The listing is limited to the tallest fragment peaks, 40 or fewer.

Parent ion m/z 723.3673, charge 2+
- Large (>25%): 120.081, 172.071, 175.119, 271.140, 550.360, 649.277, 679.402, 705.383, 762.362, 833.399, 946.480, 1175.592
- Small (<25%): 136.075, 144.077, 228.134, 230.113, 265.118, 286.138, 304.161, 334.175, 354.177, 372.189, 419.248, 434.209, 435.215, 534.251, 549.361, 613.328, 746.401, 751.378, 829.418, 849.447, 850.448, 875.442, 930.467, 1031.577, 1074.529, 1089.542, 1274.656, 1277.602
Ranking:
1. (+43.01)-QVTQLAIDTEER (prob. 99%)
Formula: C59H100N18O24; Calculated monoisotopic mass: 1444.7158 Da; Mass error: +2.9 ppm; Intensity explained: 47%; Cleavages seen: 10 of 11; Protein's organism: Homo sapiens
Interpreted peaks: b1 (172.071), y7 (833.399), y1 (175.119), y8 (946.480), b2 (271.140), y6 (762.362), y10 (1175.592), y5 (649.277), y4 (534.251), a1 (144.077), b5 (613.328), b3-18 (354.177), b3 (372.189), y2 (304.161), y11 (1274.656), TQ internal (230.113)

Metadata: The sample comes from Homo sapiens. Conditions of this sample: material: cell line; strain: SNU119. Protease used: trypsin. Precursors were fragmented using HCD.